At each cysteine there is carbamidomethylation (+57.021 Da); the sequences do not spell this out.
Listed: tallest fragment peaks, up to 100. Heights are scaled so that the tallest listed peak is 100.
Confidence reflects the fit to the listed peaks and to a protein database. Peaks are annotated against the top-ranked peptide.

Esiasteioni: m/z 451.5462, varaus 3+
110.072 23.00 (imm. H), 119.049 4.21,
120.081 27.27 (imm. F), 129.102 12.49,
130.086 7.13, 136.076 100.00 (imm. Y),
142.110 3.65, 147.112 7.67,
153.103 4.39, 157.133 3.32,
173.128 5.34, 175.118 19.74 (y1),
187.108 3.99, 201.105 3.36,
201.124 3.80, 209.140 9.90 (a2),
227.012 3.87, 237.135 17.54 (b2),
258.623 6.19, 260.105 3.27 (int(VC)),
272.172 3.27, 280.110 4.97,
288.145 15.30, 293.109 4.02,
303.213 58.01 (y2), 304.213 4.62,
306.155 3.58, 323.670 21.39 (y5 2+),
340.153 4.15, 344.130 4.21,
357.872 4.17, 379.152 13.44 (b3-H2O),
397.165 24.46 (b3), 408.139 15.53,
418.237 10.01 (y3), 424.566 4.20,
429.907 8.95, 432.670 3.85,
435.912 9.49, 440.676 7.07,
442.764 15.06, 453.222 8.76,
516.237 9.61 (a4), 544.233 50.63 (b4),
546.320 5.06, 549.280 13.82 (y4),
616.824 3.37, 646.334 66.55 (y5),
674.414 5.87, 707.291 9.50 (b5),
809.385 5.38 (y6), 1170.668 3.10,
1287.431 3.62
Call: HVCFYPMDKR [almost certain, 99%]
Mods: only the fixed ones
Precursor error: +0.2 ppm
Backbone bonds with an ion: 8 of 9
Protein's organism: Bacillus atrophaeus
Neutral mass: 1351.617 Da
Order not shown by the fragments: H1-V2

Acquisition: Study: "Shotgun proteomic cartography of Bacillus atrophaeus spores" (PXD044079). The material is from Bacillus atrophaeus ATCC 9372. Sample conditions: strain: ATCC 9372; material: spores; extract: SDS-PAGE single band, trypsin digest. Digestion of the proteins employed trypsin. Measured on Q Exactive HF.